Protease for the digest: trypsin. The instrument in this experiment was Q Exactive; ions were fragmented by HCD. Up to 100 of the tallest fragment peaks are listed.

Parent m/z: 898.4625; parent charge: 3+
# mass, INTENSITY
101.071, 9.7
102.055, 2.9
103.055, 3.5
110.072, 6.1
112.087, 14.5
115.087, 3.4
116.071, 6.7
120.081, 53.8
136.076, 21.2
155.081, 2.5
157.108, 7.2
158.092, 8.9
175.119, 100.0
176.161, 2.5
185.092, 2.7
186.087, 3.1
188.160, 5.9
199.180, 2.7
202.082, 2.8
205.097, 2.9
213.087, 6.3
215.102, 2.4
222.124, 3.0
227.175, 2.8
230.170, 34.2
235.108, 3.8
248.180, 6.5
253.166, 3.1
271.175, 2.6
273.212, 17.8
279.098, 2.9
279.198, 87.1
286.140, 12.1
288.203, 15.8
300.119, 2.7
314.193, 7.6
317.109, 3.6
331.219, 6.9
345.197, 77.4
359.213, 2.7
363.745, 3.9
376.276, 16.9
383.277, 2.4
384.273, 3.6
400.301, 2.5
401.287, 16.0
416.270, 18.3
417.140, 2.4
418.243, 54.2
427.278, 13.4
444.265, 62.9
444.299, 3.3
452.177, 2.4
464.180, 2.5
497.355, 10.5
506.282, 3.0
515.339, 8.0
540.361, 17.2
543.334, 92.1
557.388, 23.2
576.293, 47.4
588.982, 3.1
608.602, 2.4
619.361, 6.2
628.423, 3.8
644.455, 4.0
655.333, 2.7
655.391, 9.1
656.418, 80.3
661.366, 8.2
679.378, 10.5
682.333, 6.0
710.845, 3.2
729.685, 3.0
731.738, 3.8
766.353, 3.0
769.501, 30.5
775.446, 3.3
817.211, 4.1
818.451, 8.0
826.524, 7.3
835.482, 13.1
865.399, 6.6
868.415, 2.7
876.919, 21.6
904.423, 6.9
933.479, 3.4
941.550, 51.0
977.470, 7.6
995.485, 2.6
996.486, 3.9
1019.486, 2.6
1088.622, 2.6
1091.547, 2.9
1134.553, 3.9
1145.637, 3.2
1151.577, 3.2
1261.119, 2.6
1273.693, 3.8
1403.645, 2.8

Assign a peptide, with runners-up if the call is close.
(tmt)-DVVILGDFGQGPDSNDYDILRR
How sure: 0.99

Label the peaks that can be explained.
101.071 imm(Q)
112.087 imm(R-17)
120.081 imm(F)
136.076 imm(Y)
155.081 internal-GP
157.108 y1-18
158.092 y1-17
175.119 y1
185.092 internal-PD-28
186.087 internal-GQ
199.180 internal-IL-28
202.082 internal-SN
205.097 internal-FG
213.087 internal-PD
227.175 internal-IL
230.170 intact tag
279.098 internal-DY
279.198 y4(2+)
286.140 internal-LGD
300.119 internal-PDS
314.193 y2-17
317.109 internal-DSN
331.219 y2
345.197 b1
383.277 internal-ILR
416.270 a2
418.243 y6(2+)
427.278 y3-17
444.265 b2
515.339 a3
540.361 y4-17
543.334 b3
557.388 y4
576.293 y9(2+)
628.423 a4
655.391 y5-17
656.418 b4
682.333 y11(2+)
710.845 y12(2+)
766.353 y13-17(2+)
769.501 b5
818.451 y6-17
826.524 b6
835.482 y6
876.919 y15(2+)
933.479 y7-17
941.550 b7
1019.486 y18(2+)
1088.622 b8
1134.553 y9-17
1145.637 b9
1151.577 y9
1273.693 b10
1403.645 y12-17

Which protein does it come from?
Endonuclease/exonuclease/phosphatase family domain-containing protein 1 (Eepd1, Q3TGW2), residues 442 to 463.